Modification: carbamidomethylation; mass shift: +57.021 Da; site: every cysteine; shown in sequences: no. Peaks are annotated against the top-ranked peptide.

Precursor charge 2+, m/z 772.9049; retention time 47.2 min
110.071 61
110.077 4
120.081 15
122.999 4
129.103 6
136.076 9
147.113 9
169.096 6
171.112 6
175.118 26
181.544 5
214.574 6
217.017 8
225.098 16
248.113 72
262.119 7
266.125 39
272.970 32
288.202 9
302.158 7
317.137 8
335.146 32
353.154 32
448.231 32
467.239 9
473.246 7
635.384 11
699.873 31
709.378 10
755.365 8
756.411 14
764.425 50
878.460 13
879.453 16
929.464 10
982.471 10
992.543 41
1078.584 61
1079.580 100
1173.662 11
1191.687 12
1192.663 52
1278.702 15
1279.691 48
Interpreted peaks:
* 175.12 = y1 +R
* 288.20 = y2 +I
* 635.38 = y5 +FTV
* 764.43 = y6 +E
* 879.45 = y7 +N[Deamidated]
* 992.54 = y8 +L
* 1079.58 = y9 +S
* 1192.66 = y10 +L
* 1279.69 = y11 +S
* 266.13 = b3 +GAH
* 353.15 = b4 +S
* 699.87 = y12-H2O²⁺
* 248.11 = b3-H2O
* 335.15 = b4-H2O
* 448.23 = b5-H2O
* 225.10 = int. HS
* 110.07 = Imm-H
* 120.08 = Imm-F
Leading candidate: GAHSLSLN[Deamidated]EFTVIR - 99%
Modified residues: deamidation on N8 | Calculated mass: 1543.7995 Da | Precursor error: -2.7 ppm

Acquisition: The sample was sourced from Homo sapiens. The digesting enzyme was trypsin. Precursors were fragmented using HCD.